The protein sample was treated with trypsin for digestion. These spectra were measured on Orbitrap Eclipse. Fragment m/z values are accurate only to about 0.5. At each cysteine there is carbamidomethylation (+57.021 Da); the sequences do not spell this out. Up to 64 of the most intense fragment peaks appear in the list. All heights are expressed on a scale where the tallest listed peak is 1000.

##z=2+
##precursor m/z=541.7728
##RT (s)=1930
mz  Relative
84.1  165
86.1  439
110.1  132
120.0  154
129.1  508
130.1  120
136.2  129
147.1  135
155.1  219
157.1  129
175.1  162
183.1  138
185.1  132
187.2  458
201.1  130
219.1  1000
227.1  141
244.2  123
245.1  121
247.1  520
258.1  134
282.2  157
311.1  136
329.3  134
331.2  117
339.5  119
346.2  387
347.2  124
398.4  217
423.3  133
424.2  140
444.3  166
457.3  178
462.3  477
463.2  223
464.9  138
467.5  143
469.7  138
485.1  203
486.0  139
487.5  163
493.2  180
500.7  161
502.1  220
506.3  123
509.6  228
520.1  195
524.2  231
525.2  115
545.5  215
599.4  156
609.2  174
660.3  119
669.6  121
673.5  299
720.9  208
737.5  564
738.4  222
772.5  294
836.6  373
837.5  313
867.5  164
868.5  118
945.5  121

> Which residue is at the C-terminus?
Lysine, K.

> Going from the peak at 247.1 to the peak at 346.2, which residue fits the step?
The match is valine (V): gap 99.1, residue mass 99.1.

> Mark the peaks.
147.1 [y1 +K] | 462.3 [y4 +PM(ox)A] | 609.2 [y5 +F] | 737.5 [y7 +GA] | 836.6 [y8 +V] | 247.1 [b2 +M(ox)V] | 346.2 [b3 +V] | 129.1 [y1-H2O] | 201.1 [y2-NH3] | 444.3 [y4-H2O] | 219.1 [a2] | 738.4 [y7 M+1]

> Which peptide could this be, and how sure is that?
1. M(ox)VVGAFPM(ox)AK - confident, 99%

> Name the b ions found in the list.
b2 and b3.

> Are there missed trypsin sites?
None present.

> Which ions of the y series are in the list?
y1, y4, y5, y7 and y8.

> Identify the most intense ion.
The ion observed at m/z 219.1 is a2. It represents the first 2 residues (MV), charge 1+, minus CO.